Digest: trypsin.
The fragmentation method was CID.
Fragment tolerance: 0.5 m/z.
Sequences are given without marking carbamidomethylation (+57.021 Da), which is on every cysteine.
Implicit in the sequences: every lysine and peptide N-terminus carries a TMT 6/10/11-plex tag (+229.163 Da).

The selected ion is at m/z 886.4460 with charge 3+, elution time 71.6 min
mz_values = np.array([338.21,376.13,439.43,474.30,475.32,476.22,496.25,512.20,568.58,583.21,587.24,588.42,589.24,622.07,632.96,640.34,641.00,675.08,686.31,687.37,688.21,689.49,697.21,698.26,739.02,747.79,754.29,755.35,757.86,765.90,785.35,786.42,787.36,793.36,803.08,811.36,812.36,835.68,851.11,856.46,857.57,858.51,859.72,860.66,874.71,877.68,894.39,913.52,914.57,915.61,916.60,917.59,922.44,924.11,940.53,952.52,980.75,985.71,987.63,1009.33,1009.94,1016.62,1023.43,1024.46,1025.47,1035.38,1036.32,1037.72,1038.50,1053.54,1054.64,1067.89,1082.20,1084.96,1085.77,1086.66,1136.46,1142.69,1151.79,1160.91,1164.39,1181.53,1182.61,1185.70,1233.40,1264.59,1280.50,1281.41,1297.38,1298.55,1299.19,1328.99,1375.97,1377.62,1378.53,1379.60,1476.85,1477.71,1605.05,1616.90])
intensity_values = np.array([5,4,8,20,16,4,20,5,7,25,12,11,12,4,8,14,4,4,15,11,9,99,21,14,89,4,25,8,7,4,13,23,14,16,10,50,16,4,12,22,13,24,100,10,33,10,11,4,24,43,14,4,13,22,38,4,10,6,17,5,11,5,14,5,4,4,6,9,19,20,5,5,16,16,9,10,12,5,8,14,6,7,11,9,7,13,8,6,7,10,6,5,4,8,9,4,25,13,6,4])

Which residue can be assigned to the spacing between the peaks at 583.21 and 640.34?
Difference 57.13, in line with glycine (G) (residue mass 57.02).

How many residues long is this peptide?
Residues: 23.

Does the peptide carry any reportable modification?
Nope.

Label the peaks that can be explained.
338.21	y2 +YR
496.25	y4 +GT
583.21	y5 +S
640.34	y6 +G
754.29	y8 +GG
811.36	y9 +G
940.53	y10 +E
1053.54	y11 +L
1181.53	y12 +Q
1280.50	y13 +V
641.00	y13++
894.39	b6
1023.43	b7 +E
1136.46	b8 +L
1264.59	b9 +Q
1377.62	b10 +L
689.49	b10++
1476.85	b11 +V
739.02	b11++
803.08	b12++ +Q
859.72	b13++ +L
924.11	b14++ +E
952.52	b15++ +G
1009.94	b17++ +GG
1038.50	b18++ +G
1160.91	b21++ +SGT
793.36	y9-H2O
922.44	y10-H2O
1616.90	y16-H2O
1016.62	y20-H2O++
1151.79	b21-H2O++
697.21	y7 or y14++
755.35	y8 iso1
812.36	y9 iso1
1024.46	b7 iso1
1054.64	y11 iso1
1281.41	y13 iso1
1477.71	b11 iso1

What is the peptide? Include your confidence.
AFCTGQELQLVQLEGGGGSGTYR
Probability: 99%
Alternatives: none found

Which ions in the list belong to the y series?
y2, y4, y5, y6, y8, y9, y10, y11, y12 and y13.